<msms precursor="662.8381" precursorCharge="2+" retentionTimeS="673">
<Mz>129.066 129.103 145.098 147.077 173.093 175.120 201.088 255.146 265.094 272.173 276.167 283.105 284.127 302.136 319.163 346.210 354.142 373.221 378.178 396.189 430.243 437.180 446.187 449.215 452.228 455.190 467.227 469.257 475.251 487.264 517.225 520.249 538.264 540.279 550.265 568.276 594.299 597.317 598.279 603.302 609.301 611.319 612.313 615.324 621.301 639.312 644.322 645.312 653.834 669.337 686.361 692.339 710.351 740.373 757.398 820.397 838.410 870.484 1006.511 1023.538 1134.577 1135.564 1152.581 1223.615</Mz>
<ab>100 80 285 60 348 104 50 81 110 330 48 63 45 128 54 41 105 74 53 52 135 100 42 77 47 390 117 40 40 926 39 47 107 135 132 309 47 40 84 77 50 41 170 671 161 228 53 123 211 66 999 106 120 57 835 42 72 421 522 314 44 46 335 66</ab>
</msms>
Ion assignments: 145.098 a2, 173.093 b2, 175.120 y1, 201.088 internal AE, 255.146 y2-NH3, 265.094 internal EH(ox)-H2O, 272.173 y2, 283.105 internal EH(ox), 284.127 b3-H2O, 302.136 b3, 354.142 internal AEH(ox), 373.221 y3, 378.178 internal EH(ox)L-H2O, 396.189 internal EH(ox)L, 430.243 y4, 437.180 b4-H2O, 455.190 b4, 467.227 internal AEH(ox)L, 469.257 y5-H2O, 487.264 y5, 540.279 a5, 550.265 b5-H2O, 568.276 b5, 597.317 y6-H2O, 603.302 y12-H2O^2, 611.319 a6, 612.313 y12^2, 615.324 y6, 621.301 b6-H2O, 639.312 b6, 653.834 prec-H2O^2, 669.337 y7-NH3, 686.361 y7, 692.339 b7-H2O, 710.351 b7, 740.373 y8-NH3, 757.398 y8, 820.397 b8-H2O, 838.410 b8, 870.484 y9, 1006.511 y10-NH3, 1023.538 y10, 1134.577 y11-H2O, 1135.564 y11-NH3, 1152.581 y11, 1223.615 y12
Best match: TAEH(ox)LAAQGGTPR (0.90)
Modified residues: oxidation on H4
Formula: C54H89N19O20
Monoisotopic mass: 1323.6531 Da
Explained intensity: 90%
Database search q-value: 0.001
Taxon: Nitratidesulfovibrio vulgaris
Precursor neutral mass: 1323.662 Da
Order not shown by the fragments: none

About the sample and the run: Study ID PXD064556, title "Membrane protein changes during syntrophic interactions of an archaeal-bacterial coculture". Species in the dataset: Nitratidesulfovibrio vulgaris str. Hildenborough and Methanococcus maripaludis S2. Conditions of this sample: material: whole cells; medium: CCMA medium, anaerobic, 37 °C; time: stationary phase. The protease here was trypsin. These are HCD spectra acquired on Orbitrap Exploris 480.